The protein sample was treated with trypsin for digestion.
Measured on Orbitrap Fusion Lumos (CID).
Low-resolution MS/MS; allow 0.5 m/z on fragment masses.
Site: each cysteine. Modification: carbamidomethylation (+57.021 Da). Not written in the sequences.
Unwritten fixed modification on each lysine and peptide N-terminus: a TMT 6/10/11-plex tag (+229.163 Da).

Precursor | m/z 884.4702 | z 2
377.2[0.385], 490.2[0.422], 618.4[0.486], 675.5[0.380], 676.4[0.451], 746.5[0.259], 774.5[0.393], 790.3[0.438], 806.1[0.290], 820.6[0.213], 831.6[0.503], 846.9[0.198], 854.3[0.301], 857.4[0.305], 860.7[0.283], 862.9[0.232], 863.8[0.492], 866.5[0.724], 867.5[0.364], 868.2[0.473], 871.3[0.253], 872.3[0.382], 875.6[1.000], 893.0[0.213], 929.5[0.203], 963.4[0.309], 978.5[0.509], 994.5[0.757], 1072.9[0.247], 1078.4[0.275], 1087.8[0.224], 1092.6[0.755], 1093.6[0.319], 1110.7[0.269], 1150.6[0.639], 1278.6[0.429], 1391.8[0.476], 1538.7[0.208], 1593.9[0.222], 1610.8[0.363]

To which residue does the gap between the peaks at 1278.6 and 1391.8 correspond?
A gap of 113.2 fits leucine or isoleucine (L/I), residue mass 113.1.

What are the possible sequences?
FLQGVGFNPFQER
Assignment confidence: 99%
Alternatives: none close

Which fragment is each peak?
676.4 → y5
790.3 → y6
994.5 → y8
1093.6 → y9
1150.6 → y10
1278.6 → y11
1391.8 → y12
377.2 → b1
490.2 → b2
618.4 → b3
675.5 → b4
774.5 → b5
831.6 → b6
978.5 → b7
1092.6 → b8
1593.9 → b12
746.5 → a5
875.6 → parent-H2O++

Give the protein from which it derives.
Helicase ARIP4 (RAD54L2, Q9Y4B4), residues 683 to 695.